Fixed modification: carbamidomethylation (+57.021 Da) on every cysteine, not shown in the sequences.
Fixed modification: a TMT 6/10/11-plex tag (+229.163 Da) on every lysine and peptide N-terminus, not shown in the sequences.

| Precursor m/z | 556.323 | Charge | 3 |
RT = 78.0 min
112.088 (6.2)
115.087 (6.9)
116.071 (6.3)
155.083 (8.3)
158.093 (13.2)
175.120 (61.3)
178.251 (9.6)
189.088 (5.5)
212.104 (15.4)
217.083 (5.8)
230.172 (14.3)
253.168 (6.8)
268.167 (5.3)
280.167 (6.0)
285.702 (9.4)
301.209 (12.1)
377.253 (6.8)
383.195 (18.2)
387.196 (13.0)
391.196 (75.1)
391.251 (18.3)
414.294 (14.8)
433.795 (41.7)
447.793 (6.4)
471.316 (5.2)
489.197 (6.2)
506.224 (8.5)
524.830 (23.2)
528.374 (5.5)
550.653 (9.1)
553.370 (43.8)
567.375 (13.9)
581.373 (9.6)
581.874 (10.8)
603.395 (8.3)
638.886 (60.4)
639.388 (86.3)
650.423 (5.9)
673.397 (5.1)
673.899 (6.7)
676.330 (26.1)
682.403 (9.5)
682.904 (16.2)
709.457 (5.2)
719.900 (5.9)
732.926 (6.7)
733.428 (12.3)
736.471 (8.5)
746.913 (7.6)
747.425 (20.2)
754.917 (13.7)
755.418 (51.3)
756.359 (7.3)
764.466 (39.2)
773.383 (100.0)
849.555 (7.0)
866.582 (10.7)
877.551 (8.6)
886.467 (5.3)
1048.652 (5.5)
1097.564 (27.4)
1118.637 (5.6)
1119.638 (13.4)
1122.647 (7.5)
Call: ALRPNIPGIDSER 99%
Chemical formula: C69[13C]4H124N21[15N]O22
Calculated monoisotopic mass: 1665.9365 Da
Share of listed intensity explained: 72%
Backbone bonds with an ion: 11 of 12
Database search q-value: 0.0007
Residues the ladder does not order: P4-N5
Annotation: {"imm(R-17)": 112.088, "int(PG)": 155.083, "y1-17": 158.093, "y1": 175.120, "int(SE-28)": 189.088, "int(PN)": 212.104, "int(SE)": 217.083, "tag ion": 230.172, "int(IPG)": 268.167, "b3^2+": 285.702, "b1": 301.209, "int(PGID)": 383.195, "y7^2+": 387.196, "y3": 391.196, "b5^2+": 391.251, "b2": 414.294, "b6^2+": 447.793, "y4-17": 489.197, "y4": 506.224, "b8^2+": 524.830, "b3-17": 553.370, "b9^2+": 581.373, "b9^2+ M+1": 581.874, "b10^2+": 638.886, "b10^2+ M+1": 639.388, "b4-17": 650.423, "b11-18^2+": 673.397, "b11-18^2+ M+1": 673.899, "y6": 676.330, "b11^2+": 682.403, "y7-17": 756.359, "b5-17": 764.466, "y7": 773.383, "b6-17": 877.551, "y8": 886.467, "b8": 1048.652, "y10": 1097.564}

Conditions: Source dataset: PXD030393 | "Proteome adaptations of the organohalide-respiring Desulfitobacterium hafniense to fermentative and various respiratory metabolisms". The biological source of the sample is Desulfitobacterium hafniense DCB-2. Conditions of this sample: strain: DCB-2; material: cells; extract: OFF-Gel peptide fraction; fraction: 08. Proteolysis: trypsin. Fragmentation: HCD; instrument: Orbitrap Fusion Lumos.